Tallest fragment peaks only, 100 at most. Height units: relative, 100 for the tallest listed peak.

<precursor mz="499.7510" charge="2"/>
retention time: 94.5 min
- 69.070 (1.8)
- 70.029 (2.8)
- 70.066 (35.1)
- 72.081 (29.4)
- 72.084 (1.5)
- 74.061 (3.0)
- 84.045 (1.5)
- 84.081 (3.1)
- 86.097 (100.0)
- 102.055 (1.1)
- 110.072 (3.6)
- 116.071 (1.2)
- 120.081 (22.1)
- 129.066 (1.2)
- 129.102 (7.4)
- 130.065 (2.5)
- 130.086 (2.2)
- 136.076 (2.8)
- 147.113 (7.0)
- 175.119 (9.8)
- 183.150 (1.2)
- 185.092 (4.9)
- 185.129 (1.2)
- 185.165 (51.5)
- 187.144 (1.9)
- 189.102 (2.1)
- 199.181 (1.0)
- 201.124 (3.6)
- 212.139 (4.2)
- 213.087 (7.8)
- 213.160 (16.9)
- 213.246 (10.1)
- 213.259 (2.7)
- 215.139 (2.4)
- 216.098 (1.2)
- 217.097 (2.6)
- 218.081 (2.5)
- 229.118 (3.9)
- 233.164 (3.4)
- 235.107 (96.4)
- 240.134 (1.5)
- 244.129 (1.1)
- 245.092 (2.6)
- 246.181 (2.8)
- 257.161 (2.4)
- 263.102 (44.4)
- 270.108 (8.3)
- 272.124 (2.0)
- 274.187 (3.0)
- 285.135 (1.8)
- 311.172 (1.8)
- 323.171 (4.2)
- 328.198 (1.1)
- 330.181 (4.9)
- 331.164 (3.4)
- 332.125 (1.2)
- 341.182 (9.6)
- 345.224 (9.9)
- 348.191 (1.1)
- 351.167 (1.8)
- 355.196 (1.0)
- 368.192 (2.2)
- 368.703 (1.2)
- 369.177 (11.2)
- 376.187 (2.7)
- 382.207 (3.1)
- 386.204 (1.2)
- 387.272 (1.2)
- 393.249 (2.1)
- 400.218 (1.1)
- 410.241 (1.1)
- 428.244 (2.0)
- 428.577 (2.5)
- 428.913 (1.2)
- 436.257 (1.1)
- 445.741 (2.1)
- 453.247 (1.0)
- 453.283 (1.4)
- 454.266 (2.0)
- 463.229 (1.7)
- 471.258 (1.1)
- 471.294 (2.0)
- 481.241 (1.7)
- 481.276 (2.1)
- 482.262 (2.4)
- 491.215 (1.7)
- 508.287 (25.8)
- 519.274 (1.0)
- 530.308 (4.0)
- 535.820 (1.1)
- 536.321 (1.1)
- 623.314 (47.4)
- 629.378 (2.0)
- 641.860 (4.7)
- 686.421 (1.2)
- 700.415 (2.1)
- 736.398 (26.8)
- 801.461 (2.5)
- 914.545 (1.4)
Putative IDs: {"DFIDYAVR": 0.99}
Chemical formula: C46H67N11O14
Monoisotopic mass: 997.4869 Da
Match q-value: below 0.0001
From protein: 40S ribosomal protein S3 (CNAG_00116, J9VD88)
Precursor neutral mass: 997.487 Da
Fragment ions: 175.119 y1; 274.187 y2; 345.224 y3; 508.287 y4; 623.314 y5; 736.398 y6; 368.703 y6 2+; 263.102 b2; 376.187 b3; 491.215 b4; 257.161 y2-NH3; 328.198 y3-NH3; 245.092 b2-H2O; 235.107 a2; 348.191 a3; 201.124 int. ID-CO; 229.118 int. ID; 72.081 V immonium; 86.097 L/I immonium; 120.081 F immonium; 136.076 Y immonium
Likely also present: VIPDGVLTAVHFVK [z=3] - 147.113 y1; 213.160 b2; 246.181 y2; 393.249 y3; 482.262 b5; 530.308 y4; 629.378 y5; 700.415 y6; 801.461 y7; 914.545 y8

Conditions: The sample is from Cryptococcus neoformans VNI. Recorded for this sample: strain: clinical isolate 2807 (VNI); material: cytoplasmic protein extract of yeast cells; medium: minimal medium. Proteins were proteolysed with trypsin. Note that the instrument was Q Exactive HF.